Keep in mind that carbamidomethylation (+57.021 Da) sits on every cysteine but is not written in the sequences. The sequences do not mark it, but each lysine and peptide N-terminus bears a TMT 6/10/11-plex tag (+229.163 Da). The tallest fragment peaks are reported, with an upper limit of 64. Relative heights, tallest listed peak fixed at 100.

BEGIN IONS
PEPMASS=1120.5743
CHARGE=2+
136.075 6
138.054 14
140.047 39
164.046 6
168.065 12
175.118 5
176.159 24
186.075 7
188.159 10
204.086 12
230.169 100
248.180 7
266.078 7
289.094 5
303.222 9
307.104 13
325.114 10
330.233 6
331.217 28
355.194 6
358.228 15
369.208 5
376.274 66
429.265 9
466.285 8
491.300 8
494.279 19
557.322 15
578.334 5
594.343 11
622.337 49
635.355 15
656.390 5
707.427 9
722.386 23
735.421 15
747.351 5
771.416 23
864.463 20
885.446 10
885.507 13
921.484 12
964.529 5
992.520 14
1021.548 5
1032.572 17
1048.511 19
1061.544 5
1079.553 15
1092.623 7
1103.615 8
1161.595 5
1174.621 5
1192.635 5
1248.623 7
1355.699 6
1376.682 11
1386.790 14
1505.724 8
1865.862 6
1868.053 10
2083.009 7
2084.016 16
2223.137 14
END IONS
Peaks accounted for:
376.274 y1 +K
491.300 y2 +D
578.334 y3 +S
635.355 y4 +G
722.386 y5 +S
885.446 y6 +Y
1048.511 y7 +Y
1161.595 y8 +I
1248.623 y9 +S
1376.682 y11 +GA
1505.724 y12 +E
331.217 b1 +T
494.279 b2 +Y
622.337 b3 +Q
735.421 b4 +I
864.463 b5 +E
921.484 b6 +G
992.520 b7 +A
1079.553 b8 +S
1192.635 b9 +I
1355.699 b10 +Y
1061.544 b8-18
1174.621 b9-18
303.222 a1
466.285 a2
594.343 a3
707.427 a4
964.529 a7
136.075 Imm-Y
230.169 tag ion
Sequences that fit:
#1 TYQIEGASIYYSGSDK (99%)
PTMs: only the fixed ones
Bond coverage: 15 of 15
Species: Nematostella vectensis
Precursor neutral mass: 2239.134 Da
Order not shown by the fragments: none

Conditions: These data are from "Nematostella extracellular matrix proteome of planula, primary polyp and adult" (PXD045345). The analysed material came from Nematostella vectensis. Sample details: material: decellularized mesoglea (extracellular matrix). The enzyme used for digestion was trypsin. Acquisition instrument: Q Exactive.